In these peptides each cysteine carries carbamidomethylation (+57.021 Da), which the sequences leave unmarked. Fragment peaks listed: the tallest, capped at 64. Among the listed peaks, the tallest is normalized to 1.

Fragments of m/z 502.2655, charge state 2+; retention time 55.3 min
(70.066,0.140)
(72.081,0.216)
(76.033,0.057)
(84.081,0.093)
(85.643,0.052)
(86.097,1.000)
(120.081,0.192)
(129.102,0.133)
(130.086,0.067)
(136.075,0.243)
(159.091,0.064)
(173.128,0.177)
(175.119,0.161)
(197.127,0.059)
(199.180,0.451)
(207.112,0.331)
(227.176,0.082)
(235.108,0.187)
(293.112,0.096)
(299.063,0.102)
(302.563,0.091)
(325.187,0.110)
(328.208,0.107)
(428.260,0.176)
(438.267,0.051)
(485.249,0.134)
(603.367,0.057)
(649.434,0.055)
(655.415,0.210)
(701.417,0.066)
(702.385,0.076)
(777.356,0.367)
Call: LIYEYFR, likely
Neutral mass: 1002.516 Da
Peak assignments: 175.119 y1; 485.249 y3; 777.356 y5; 227.176 b2; 199.180 a2; 293.112 internal YE; 86.097 immonium L/I; 120.081 immonium F; 136.075 immonium Y

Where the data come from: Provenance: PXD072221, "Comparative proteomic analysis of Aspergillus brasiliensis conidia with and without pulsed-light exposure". The analysed material came from Aspergillus brasiliensis CBS 101740. Cleaved with trypsin. Instrument = Q Exactive HF.